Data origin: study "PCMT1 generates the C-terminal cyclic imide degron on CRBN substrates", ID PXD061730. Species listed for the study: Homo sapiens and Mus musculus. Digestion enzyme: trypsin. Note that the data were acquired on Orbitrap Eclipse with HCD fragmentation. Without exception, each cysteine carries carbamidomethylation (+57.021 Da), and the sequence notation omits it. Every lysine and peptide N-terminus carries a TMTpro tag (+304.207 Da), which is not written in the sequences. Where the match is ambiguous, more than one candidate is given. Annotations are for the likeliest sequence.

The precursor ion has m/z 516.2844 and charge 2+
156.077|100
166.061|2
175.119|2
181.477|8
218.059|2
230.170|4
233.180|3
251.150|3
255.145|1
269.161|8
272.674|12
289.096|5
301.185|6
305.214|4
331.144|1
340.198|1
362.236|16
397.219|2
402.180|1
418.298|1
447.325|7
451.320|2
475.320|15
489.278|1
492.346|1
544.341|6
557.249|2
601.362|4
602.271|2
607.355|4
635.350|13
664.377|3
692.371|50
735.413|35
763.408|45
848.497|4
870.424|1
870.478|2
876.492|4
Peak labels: 156.077 = y1 | 692.371 = b4 | 763.408 = b5 | 735.413 = a5 | 362.236 = b1 | 475.320 = b2 | 635.350 = b3 | 269.161 = y2 | 447.325 = a2 | 289.096 = int(CGA) | 607.355 = a3 | 305.214 = tag ion | 848.497 = a6 | 876.492 = b6 | 251.150 = y2-H2O | 664.377 = a4 | 397.219 = y4 | 557.249 = y5 | 218.059 = int(CG) | 402.180 = int(LCGA) | 331.144 = int(LCG) | 340.198 = y3
Hits:
  GLCGAIH (prob. 99%)
Elemental formula: C38[13C]7H75N11[15N]2O12S; Theoretical neutral mass: 1030.5554 Da; Precursor error: -1.2 ppm; Explained intensity: 85%; Bonds covered: 6 of 6; Residues the ladder does not order: none